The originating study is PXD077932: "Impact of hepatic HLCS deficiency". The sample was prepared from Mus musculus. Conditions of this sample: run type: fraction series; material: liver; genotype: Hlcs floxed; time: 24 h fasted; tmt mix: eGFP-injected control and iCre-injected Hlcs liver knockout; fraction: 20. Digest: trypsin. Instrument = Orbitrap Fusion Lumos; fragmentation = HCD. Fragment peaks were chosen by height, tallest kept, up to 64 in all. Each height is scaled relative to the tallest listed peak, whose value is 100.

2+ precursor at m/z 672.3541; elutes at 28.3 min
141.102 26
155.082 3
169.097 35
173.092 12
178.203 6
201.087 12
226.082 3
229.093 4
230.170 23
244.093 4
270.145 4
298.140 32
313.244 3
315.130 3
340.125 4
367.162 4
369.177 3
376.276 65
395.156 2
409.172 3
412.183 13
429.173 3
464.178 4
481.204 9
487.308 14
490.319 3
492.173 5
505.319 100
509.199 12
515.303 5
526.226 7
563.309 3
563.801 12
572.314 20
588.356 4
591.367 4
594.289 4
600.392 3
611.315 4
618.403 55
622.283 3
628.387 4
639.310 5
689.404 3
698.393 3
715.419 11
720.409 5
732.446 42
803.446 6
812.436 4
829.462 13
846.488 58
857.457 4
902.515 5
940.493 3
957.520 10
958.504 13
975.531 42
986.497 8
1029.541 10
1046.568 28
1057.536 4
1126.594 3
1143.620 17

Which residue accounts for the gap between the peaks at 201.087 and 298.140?
The gap comes to 97.053. The residue that fits is proline (P), residue mass 97.053.

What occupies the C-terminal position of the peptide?
K (lysine).

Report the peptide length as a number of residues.
The peptide has 10 residues.

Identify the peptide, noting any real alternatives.
AEPAENNLEK[+229.1629]
Reliability: near certain, 99%

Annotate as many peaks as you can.
y1	376.276
y2	505.319
y3	618.403
y4	732.446
y5	846.488
y6	975.531
y7	1046.568
y8	1143.620
y8^2	572.314
b2	201.087
b3	298.140
b4	369.177
y2-18	487.308
y3-18	600.392
y4-17	715.419
y5-17	829.462
y6-18	957.520
y6-17	958.504
y7-17	1029.541
y8-17	1126.594
y8-18^2	563.309
y8-17^2	563.801
a2	173.092
a3	270.145
internal PA-28	141.102
internal PA	169.097
internal EN-18	226.082
internal NN	229.093
internal EN	244.093
internal AEN	315.130
internal PAEN	412.183
internal AENN	429.173
internal PAENN	526.226
internal PAENNL	639.310
tag ion	230.170

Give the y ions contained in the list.
y1, y2, y3, y4, y5, y6, y7 and y8.

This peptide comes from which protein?
Aquaporin-9 (Aqp9, Q9JJJ3), residues 279 to 288.

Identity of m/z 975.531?
m/z: 975.531 | Ion: y6 | Description: the last 6 residues (ENNLEK), charge 1+

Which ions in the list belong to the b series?
b2, b3 and b4.